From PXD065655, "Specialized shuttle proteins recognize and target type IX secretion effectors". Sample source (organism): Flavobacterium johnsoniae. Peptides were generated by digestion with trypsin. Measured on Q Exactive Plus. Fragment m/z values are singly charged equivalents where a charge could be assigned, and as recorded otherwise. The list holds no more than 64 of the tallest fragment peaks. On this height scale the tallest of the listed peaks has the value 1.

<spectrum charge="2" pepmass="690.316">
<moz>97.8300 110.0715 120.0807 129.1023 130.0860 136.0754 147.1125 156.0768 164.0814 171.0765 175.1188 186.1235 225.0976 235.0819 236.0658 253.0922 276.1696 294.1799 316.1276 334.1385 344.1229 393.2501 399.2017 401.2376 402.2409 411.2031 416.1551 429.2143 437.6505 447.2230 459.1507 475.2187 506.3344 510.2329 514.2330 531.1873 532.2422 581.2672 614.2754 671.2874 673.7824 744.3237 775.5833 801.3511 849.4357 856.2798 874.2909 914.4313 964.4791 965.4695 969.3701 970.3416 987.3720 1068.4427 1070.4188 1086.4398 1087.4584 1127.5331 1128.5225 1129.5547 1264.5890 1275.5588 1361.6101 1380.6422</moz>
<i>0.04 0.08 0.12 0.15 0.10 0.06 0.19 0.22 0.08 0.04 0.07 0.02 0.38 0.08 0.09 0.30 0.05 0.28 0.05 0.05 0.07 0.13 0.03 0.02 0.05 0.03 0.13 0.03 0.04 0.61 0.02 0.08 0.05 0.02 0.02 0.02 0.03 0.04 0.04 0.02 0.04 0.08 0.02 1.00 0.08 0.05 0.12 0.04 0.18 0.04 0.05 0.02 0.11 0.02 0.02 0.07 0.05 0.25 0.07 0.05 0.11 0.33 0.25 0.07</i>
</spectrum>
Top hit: DHYN(+0.98)NNDIVFK
Assignment confidence: probable, 95%
Not ruled out: n/a
PTMs: deamidation on N4
Elemental formula: C61H86N16O21
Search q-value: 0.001
Species: Flavobacterium johnsoniae
Order not shown by the fragments: N5-D7
Fragment annotation: 147.1125 (y1); 294.1799 (y2); 393.2501 (y3); 506.3344 (y4); 849.4357 (y7); 964.4791 (y8); 1127.5331 (y9); 1264.5890 (y10); 253.0922 (b2); 416.1551 (b3); 531.1873 (b4); 874.2909 (b7); 437.6505 (b7++); 987.3720 (b8); 1086.4398 (b9); 129.1023 (y1-H2O); 130.0860 (y1-NH3); 276.1696 (y2-H2O); 235.0819 (b2-H2O); 856.2798 (b7-H2O); 969.3701 (b8-H2O); 970.3416 (b8-NH3); 1068.4427 (b9-H2O); 225.0976 (a2); 110.0715 (immonium H); 120.0807 (immonium F); 136.0754 (immonium Y)